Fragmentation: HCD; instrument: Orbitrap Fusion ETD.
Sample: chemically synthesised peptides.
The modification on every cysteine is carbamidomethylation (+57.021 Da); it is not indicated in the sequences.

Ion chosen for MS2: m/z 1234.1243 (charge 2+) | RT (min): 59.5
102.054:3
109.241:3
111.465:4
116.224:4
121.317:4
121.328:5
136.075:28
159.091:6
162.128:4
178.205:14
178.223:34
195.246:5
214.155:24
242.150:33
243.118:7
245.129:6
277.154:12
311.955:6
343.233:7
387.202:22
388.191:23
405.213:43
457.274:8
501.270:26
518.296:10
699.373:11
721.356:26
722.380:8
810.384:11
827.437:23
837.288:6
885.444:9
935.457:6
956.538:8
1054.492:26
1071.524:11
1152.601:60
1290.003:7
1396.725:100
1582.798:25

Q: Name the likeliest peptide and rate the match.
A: QIYLYGFWPFPLDQNQNPVK (confidence 99%)

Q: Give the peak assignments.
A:
343.233,y3
457.274,y4
699.373,y6
827.437,y7
1152.601,y10
1396.725,y12
1582.798,y13
242.150,b2
405.213,b3
518.296,b4
885.444,b7
1071.524,b8
387.202,b3-H2O
388.191,b3-NH3
501.270,b4-NH3
721.356,b6-NH3
1054.492,b8-NH3
214.155,a2
245.129,PF internal
277.154,IY internal
136.075,imm. Y
159.091,imm. W